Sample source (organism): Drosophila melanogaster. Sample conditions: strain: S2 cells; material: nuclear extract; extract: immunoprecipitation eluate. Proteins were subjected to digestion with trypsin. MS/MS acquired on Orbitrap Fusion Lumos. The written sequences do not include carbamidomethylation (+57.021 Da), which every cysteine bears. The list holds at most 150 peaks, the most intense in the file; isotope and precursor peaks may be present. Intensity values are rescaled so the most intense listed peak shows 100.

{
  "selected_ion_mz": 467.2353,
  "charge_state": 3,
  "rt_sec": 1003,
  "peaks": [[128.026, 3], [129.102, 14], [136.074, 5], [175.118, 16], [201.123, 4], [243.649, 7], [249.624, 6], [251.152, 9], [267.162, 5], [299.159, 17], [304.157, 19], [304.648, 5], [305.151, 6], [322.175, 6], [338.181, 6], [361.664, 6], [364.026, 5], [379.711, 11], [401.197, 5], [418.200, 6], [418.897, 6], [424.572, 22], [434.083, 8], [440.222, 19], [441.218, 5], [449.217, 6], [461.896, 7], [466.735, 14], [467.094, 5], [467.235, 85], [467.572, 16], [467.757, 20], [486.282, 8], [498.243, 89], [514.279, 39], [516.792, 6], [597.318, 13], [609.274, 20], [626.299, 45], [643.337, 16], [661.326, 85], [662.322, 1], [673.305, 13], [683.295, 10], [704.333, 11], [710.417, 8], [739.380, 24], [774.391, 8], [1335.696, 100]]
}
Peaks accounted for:
175.118	y1
304.157	y2
441.218	y3
498.243	y4
249.624	y4^2
626.299	y5
739.380	y6
401.197	b3
514.279	b4
661.326	b5
774.391	b6
609.274	y5-NH3
304.648	y5-H2O^2
597.318	b5-CH4SO
486.282	a4
467.235	p^3
467.572	p^3 M+1
Likeliest peptide: M[+15.9949]RPLM[+15.9949]LQGHER
Match confidence: 0.99
Precursor mass error: -1.4 ppm; Share of listed intensity explained: 56%; Bonds covered: 8 of 10; Protein match: Eukaryotic translation initiation factor 3 subunit I (eIF3i, O02195); Organism: Drosophila melanogaster; Residues whose order the peaks leave open: M1-P3